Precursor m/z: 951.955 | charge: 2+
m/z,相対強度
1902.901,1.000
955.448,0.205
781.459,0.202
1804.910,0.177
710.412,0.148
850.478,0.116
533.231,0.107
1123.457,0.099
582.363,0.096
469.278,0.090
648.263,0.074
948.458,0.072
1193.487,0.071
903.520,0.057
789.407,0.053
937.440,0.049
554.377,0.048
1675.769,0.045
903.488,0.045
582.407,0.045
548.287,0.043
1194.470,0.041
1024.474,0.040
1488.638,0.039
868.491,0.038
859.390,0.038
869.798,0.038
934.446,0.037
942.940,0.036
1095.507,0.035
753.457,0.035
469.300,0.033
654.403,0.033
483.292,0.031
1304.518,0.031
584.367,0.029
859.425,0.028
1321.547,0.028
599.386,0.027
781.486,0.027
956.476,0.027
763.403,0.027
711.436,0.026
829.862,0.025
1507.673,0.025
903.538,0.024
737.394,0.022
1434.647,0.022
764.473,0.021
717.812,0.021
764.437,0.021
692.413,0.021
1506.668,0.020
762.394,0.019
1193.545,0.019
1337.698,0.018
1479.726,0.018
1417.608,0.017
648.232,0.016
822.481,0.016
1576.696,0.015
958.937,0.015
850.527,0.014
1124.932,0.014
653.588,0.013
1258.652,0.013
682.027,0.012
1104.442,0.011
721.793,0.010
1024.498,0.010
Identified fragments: precursor at 1902.901; y(8) at 955.448; b(8) at 781.459; b(7) at 710.412; b(9)-H3PO4 at 850.478; y(4) at 533.231; b(6) at 582.363; b(5) at 469.278; y(5) at 648.263; b(9) at 948.458; y(10) at 1193.487; y(15)-H3PO4²⁺ at 789.407; y(8)-H2O at 937.440; y(15) at 1675.769; y(9)-H3PO4 at 1024.474; y(13)-NH3 at 1488.638; precursor-H2O²⁺ at 942.940; y(10)-H3PO4 at 1095.507; y(11)-NH3 at 1304.518; y(11) at 1321.547; y(12) at 1434.647; y(12)²⁺ at 717.812; b(8)-NH3 at 764.437; b(7)-H2O at 692.413; y(12)-NH3 at 1417.608; y(14) at 1576.696; y(9)-H2O at 1104.442
Assignment: VQVAALQAS[Phospho]PPLDQDDR (confidence 99%)
Molecular formula: C77H128N23O31P | Monoisotopic mass: 1901.8884 Da | Matched intensity: 66% | Cleavages seen: 9 of 16 | Protein: Tight junction protein 2 (TJP2, Q9UDY2) | Taxon: Homo sapiens | Precursor neutral mass: 1901.895 Da | Order taken from the database: V1-Q2, P10-L12, Q14-R17

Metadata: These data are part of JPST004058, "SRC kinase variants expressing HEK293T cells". The sample is from Homo sapiens. Enzyme: trypsin.